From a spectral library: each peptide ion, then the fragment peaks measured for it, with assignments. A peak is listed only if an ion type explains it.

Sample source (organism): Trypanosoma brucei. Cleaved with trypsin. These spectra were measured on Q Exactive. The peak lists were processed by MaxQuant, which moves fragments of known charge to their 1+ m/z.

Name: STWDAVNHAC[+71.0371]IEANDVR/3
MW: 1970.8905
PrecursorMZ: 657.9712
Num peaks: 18
102.056 18 immonium E
110.072 64 immonium H
159.092 100 immonium W
161.092 33 a2
175.120 44 y1
189.087 26 b2
209.105 13 int(HA)
274.188 87 y2
574.295 15 y5
703.335 23 y6
816.424 28 y7
990.467 46 y8
1061.503 38 y9
1198.564 36 y10
1482.711 36 y13
1580.725 13 y14-NH3
1597.746 68 y14
1783.827 41 y15
Confidence: 90%

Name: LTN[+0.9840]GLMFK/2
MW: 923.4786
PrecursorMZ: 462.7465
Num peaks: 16
120.081 26 immonium F
129.103 24 y1-H2O
130.086 13 y1-NH3
147.113 21 y1
187.144 57 a2
197.128 8 b2-H2O
215.139 23 b2
286.140 17 int(N[+0.9840]GL)
294.182 39 y2
387.184 12 b4
417.181 10 int(N[+0.9840]GLM)
425.222 22 y3
595.328 26 y5
710.355 100 y6
793.387 9 y7-H2O
811.404 78 y7
Confidence: 99%